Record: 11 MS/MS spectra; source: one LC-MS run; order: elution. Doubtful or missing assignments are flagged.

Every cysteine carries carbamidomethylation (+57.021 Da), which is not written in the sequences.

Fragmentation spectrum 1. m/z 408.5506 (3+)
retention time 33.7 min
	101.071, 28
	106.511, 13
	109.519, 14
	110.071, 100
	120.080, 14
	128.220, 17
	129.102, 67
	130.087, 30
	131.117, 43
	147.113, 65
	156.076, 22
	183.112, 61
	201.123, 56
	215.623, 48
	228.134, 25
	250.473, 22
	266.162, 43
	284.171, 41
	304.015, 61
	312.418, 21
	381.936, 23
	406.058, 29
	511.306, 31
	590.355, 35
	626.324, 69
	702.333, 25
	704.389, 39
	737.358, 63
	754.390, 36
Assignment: LQEVQDNLHK (95%)
Modified residues: none | Molecular formula: C52H86N16O18 | Mass error: -0.5 ppm | Share of listed intensity explained: 48% | Bond coverage: 4 of 9 | Measured neutral mass: 1222.630 Da
Fragment assignments: 147.113 y1+, 284.171 y2+, 626.324 y5+, 754.390 y6+, 129.102 y1-H2O+, 130.087 y1-NH3+, 266.162 y2-H2O+, 737.358 y6-NH3+, 101.071 immonium Q, 110.071 immonium H

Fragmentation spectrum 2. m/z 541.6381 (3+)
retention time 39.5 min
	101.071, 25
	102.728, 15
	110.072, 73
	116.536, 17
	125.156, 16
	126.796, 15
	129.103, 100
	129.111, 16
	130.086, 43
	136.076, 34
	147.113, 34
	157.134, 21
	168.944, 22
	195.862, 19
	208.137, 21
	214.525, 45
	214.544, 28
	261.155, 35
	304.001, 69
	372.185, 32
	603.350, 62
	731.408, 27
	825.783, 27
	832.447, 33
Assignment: NKHLAINTQTLQNK (90%)
Modified residues: none | Molecular formula: C69H119N23O22 | Mass error: +1.5 ppm | Share of listed intensity explained: 56% | Bond coverage: 5 of 13 | Measured neutral mass: 1621.892 Da
Fragment assignments: 147.113 y1+, 261.155 y2+, 603.350 y5+, 731.408 y6+, 832.447 y7+, 129.103 y1-H2O+, 130.086 y1-NH3+, 372.185 y3-NH3+, 101.071 immonium Q, 110.072 immonium H

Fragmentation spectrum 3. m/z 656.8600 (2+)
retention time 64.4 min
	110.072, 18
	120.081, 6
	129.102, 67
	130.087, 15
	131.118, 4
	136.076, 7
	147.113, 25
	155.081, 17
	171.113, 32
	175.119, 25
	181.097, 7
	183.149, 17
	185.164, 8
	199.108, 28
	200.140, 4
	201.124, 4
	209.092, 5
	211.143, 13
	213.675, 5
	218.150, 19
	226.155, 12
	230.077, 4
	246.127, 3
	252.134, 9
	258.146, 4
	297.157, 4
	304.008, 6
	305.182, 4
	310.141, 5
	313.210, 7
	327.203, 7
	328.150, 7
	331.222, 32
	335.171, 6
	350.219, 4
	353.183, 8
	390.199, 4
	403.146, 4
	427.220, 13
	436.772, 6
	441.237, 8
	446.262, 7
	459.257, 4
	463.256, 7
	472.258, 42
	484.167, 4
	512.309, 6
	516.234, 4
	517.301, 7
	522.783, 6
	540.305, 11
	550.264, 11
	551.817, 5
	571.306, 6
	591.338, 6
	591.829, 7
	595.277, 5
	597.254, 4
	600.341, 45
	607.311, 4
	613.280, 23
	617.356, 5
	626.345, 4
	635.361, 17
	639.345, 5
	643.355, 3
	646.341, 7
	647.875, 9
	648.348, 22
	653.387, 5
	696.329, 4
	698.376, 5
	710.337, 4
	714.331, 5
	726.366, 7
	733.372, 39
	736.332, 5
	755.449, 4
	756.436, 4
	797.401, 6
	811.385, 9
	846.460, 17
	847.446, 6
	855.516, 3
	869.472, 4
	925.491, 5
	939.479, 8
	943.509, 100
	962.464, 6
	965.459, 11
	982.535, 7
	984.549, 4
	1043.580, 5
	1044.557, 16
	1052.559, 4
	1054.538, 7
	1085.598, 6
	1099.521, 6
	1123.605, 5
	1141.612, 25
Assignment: unassigned
Measured neutral mass: 1311.705 Da

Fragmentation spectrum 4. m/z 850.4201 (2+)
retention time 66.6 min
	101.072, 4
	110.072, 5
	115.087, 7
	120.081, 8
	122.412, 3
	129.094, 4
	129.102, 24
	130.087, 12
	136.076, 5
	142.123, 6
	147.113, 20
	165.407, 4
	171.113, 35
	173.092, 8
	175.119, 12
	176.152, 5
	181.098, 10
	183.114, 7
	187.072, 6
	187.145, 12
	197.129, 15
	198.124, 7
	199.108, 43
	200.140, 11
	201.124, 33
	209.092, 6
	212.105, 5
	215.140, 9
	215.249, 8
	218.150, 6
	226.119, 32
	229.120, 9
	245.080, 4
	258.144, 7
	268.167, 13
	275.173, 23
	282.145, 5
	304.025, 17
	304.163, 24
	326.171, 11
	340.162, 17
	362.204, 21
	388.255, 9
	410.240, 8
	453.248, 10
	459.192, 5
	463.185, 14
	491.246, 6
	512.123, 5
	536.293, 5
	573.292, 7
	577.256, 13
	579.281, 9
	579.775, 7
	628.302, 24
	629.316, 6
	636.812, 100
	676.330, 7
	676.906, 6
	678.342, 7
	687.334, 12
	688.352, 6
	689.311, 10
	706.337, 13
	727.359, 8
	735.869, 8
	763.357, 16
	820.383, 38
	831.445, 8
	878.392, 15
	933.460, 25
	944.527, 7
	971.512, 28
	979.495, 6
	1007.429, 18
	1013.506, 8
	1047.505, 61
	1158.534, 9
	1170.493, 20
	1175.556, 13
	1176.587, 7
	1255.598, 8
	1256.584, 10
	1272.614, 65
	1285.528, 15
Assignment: unassigned
Measured neutral mass: 1698.826 Da
A peptide near this m/z would explain some peaks: LTAEDYEDSVASDER/2 at m/z 850.37, with 175.119 y1+, 215.140 b2+, 304.163 y2+, 577.256 y5+, 676.330 y6+, 763.357 y7+, 1007.429 y9+, 1170.493 y10+

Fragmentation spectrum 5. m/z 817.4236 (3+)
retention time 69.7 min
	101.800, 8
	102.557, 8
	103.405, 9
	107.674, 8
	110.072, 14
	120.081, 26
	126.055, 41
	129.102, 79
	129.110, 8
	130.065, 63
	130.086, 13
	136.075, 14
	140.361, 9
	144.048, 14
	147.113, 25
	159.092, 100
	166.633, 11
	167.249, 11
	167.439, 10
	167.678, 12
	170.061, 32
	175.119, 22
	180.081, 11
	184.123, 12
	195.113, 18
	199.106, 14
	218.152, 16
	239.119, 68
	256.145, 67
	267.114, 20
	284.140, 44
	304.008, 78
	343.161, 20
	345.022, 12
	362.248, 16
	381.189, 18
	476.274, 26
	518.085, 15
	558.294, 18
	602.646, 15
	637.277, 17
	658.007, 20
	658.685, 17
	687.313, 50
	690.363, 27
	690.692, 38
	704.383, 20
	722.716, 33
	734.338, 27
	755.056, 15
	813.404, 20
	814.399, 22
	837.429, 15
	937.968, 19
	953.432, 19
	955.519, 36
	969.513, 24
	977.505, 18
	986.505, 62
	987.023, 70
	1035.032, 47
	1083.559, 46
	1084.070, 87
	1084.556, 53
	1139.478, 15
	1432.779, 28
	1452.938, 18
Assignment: no peptide assigned
Measured neutral mass: 2449.249 Da

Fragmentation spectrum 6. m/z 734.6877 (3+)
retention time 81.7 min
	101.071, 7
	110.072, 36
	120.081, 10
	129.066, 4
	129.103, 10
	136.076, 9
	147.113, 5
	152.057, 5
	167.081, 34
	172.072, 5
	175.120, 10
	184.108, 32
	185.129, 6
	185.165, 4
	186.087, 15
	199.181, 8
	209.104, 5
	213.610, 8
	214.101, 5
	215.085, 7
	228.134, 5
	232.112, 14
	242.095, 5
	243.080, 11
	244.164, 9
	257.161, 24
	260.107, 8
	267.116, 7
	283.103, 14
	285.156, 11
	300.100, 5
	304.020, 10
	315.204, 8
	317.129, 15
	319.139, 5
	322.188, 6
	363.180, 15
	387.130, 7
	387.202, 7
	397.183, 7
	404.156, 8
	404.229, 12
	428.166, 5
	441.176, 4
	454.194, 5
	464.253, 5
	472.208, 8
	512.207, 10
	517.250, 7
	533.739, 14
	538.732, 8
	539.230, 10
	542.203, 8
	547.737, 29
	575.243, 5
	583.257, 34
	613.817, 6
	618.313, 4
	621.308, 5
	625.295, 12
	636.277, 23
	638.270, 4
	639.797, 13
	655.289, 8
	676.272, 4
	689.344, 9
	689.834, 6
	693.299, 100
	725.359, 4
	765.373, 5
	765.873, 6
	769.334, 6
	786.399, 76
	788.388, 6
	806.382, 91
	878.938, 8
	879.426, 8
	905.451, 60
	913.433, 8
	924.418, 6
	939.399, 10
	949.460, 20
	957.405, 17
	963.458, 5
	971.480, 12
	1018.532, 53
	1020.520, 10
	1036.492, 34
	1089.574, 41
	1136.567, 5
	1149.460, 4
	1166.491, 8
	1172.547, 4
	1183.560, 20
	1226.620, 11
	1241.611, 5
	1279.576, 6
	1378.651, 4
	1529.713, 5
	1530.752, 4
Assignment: no reliable match
Measured neutral mass: 2201.041 Da
A peptide near this m/z would explain some peaks: GGGLFSYPATSDAPK/2 at m/z 734.36, with 147.113 y1+, 172.072 b3+, 244.164 y2+, 285.156 b4+, 315.204 y3+, 618.313 y6+, 689.344 y7+, 786.399 y8+, 949.460 y9+, 1036.492 y10+, 1183.560 y11+

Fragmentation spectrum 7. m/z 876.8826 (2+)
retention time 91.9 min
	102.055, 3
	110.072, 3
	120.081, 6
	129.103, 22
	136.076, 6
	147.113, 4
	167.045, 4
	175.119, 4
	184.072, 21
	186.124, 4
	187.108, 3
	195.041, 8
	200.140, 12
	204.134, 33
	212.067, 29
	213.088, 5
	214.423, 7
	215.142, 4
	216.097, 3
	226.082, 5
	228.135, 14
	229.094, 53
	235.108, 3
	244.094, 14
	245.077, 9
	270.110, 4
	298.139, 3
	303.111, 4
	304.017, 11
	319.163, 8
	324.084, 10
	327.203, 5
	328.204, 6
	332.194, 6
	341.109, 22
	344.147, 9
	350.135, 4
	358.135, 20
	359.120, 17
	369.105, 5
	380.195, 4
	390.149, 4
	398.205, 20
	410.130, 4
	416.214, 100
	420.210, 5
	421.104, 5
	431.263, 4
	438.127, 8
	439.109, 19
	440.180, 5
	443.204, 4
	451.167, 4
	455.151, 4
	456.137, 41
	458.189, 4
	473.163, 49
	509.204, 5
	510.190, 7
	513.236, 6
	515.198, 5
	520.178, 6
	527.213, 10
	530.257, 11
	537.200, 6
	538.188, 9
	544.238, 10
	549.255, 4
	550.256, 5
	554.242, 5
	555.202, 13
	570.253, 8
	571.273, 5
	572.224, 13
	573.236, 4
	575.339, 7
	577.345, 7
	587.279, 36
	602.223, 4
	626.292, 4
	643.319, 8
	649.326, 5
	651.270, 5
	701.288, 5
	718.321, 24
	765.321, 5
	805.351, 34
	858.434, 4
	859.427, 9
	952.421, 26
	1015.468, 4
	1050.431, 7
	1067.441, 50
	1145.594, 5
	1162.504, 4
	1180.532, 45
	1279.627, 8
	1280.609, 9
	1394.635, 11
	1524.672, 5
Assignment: NNEDVIDFSMGNPDGK selected as M+1 (90%)
Modified residues: none | Molecular formula: C72H110N20O29S | Share of listed intensity explained: 66% | Bond coverage: 14 of 15 | Measured neutral mass: 1751.751 Da (M+1 peak)
Fragment assignments: 147.113 y1+, 204.134 y2+, 319.163 y3+, 416.214 y4+, 530.257 y5+, 587.279 y6+, 718.321 y7+, 805.351 y8+, 952.421 y9+, 1067.441 y10+, 1180.532 y11+, 1394.635 y13+, 229.094 b2+, 358.135 b3+, 473.163 b4+, 129.103 y1-H2O+, 186.124 y2-H2O+, 187.108 y2-NH3+, 398.205 y4-H2O+, 513.236 y5-NH3+, 570.253 y6-NH3+, 701.288 y7-NH3+, 212.067 b2-NH3+, 341.109 b3-NH3+, 455.151 b4-H2O+, 456.137 b4-NH3+, 555.202 b5-NH3+, 213.088 internal PD, 216.097 internal NE-CO, 226.082 internal NE-H2O, 235.108 internal FS, 244.094 internal NE, 245.077 internal ED, 270.110 internal PDG, 303.111 internal MGN, 344.147 internal EDV, 350.135 internal DFS, 359.120 internal NED, 458.189 internal NEDV, 102.055 immonium E, 120.081 immonium F

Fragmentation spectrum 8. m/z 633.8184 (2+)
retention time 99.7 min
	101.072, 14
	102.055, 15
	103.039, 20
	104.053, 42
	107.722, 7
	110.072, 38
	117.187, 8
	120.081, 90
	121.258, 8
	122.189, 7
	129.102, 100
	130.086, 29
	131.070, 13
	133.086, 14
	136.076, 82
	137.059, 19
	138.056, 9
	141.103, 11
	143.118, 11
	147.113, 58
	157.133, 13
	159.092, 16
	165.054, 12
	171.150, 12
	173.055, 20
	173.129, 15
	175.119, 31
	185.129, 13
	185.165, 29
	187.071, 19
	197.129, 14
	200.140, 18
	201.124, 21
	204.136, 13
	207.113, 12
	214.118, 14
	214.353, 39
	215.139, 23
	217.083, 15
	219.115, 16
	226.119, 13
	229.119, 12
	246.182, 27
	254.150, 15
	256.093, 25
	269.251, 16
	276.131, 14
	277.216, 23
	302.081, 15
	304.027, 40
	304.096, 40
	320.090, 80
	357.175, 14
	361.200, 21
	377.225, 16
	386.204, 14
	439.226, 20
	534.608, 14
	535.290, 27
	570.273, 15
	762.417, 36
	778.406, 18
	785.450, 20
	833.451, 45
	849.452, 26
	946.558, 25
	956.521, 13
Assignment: unknown
Measured neutral mass: 1265.622 Da

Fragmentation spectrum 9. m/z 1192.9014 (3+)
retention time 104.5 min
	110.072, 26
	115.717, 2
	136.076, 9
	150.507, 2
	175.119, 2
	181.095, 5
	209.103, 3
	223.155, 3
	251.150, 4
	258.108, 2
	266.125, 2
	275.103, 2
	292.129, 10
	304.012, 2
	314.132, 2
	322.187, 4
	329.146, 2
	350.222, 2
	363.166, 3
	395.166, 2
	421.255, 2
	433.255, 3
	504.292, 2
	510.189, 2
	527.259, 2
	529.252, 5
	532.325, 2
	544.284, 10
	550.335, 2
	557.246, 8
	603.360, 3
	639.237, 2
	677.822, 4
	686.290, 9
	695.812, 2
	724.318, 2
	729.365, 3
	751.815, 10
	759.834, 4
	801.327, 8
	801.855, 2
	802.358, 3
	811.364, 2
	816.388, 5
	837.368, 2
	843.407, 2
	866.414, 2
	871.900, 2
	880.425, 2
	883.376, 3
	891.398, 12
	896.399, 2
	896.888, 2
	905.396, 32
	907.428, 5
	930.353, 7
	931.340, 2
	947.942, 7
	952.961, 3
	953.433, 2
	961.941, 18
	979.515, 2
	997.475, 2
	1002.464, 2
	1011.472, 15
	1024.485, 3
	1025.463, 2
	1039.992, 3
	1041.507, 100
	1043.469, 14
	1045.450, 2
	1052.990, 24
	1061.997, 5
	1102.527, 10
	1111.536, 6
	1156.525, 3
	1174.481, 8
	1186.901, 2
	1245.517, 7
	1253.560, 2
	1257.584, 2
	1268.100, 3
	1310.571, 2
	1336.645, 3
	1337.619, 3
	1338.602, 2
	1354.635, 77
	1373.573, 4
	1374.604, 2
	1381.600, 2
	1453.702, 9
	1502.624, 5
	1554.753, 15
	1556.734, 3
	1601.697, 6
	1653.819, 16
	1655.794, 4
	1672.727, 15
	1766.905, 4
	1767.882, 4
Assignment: YQAGHEDEIMAQEVAHIVTVPTDPQSGQPSGQR selected as M+1 (90%)
Modified residues: none | Molecular formula: C151H235N45O54S | Share of listed intensity explained: 80% | Bond coverage: 23 of 32 | Measured neutral mass: 3575.682 Da (M+1 peak)
Fragment assignments: 175.119 y1+, 544.284 y5+, 729.365 y7+, 816.388 y8+, 1041.507 y10+, 1156.525 y11+, 1257.584 y12+, 1354.635 y13+, 677.822 y13++, 1453.702 y14+, 1554.753 y15+, 1653.819 y16+, 1766.905 y17+, 292.129 b2+, 363.166 b3+, 557.246 b5+, 686.290 b6+, 930.353 b8+, 1174.481 b10+, 1245.517 b11+, 1373.573 b12+, 1502.624 b13+, 751.815 b13++, 1601.697 b14+, 1672.727 b15+, 905.396 b16++, 961.941 b17++, 1011.472 b18++, 1061.997 b19++, 1111.536 b20++, 1268.100 b23++, 527.259 y5-NH3+, 1024.485 y10-NH3+, 1337.619 y13-NH3+, 275.103 b2-NH3+, 896.399 b16-H2O++, 896.888 b16-NH3++, 953.433 b17-NH3++, 1002.464 b18-H2O++, 1052.990 b19-H2O++, 1102.527 b20-H2O++, 529.252 a5+, 1186.901 parent-NH3+++, 209.103 internal AH, 223.155 internal HI-CO, 251.150 internal HI, 258.108 internal QE, 266.125 internal AGH, 314.132 internal PTD, 322.187 internal AHI, 329.146 internal AQE, 350.222 internal HIV, 395.166 internal AGHE, 421.255 internal VAHI, 110.072 immonium H, 136.076 immonium Y

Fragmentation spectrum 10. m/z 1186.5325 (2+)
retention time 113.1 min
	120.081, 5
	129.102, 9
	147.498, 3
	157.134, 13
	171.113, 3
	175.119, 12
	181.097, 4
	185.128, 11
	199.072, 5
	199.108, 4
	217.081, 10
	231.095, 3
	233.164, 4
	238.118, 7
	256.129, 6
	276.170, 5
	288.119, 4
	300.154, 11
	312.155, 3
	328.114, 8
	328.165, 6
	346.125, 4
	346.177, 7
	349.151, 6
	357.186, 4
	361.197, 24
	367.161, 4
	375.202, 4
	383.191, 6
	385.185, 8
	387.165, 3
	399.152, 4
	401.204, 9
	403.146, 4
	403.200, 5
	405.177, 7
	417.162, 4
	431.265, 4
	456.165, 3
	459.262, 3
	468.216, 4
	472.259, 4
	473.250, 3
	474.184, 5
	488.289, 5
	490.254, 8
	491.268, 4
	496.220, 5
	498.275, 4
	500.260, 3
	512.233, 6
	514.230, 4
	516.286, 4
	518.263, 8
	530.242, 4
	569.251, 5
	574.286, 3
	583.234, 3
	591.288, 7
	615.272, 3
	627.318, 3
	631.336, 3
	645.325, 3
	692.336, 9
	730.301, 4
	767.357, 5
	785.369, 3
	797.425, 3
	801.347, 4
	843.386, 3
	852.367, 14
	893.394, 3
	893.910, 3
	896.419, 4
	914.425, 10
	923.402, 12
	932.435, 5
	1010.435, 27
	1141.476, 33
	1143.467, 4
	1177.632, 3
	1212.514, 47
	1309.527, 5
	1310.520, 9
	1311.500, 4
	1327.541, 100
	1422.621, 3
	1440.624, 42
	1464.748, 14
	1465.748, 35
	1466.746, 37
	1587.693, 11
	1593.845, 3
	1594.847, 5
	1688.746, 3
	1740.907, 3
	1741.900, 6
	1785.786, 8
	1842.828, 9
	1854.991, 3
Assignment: unknown
Measured neutral mass: 2371.050 Da

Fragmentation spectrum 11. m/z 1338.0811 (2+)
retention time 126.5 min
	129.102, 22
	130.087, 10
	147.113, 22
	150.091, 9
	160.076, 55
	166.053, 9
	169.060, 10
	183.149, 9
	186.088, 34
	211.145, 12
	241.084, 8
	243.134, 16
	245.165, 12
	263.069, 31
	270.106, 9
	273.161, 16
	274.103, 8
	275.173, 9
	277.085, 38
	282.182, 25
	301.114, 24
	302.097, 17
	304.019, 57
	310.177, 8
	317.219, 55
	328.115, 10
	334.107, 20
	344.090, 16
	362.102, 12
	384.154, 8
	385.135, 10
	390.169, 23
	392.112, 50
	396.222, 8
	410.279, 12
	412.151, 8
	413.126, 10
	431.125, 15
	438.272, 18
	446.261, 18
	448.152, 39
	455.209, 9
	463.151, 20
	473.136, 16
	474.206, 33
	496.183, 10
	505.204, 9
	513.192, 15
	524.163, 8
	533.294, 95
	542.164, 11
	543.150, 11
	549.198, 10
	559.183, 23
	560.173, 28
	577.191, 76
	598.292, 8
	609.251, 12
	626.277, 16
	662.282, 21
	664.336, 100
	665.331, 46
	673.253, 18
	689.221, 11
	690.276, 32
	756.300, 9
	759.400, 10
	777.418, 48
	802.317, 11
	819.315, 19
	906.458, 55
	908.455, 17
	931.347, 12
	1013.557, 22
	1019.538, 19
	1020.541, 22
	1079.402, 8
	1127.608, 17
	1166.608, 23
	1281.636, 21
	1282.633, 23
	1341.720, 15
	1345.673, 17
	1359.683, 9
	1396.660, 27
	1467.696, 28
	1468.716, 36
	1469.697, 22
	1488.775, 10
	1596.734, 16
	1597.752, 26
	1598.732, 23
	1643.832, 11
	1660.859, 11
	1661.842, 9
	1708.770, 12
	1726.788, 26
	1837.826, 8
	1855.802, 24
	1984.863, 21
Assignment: no confident match
Measured neutral mass: 2674.148 Da

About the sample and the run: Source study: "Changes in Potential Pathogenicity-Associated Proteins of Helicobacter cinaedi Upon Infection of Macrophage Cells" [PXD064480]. This sample is of Helicobacter cinaedi CCUG 18818 = ATCC BAA-847 origin. Proteome of Helicobacter cinaedi strain BAA-847 was profiled under standard culture conditions and after 24 h infection of M1-type macrophages derived from donor blood, to find proteins linked to pathogenicity and foam cell formation. Bacterial cells lysed in SDS/urea, reduced with DTT, alkylated with iodoacetamide, trypsin digested, StageTip desalted; nanoLC on 50 cm C18 column, Q Exactive HF-X DDA top-15 HCD; Mascot and X! Tandem search. Proteolysis: trypsin.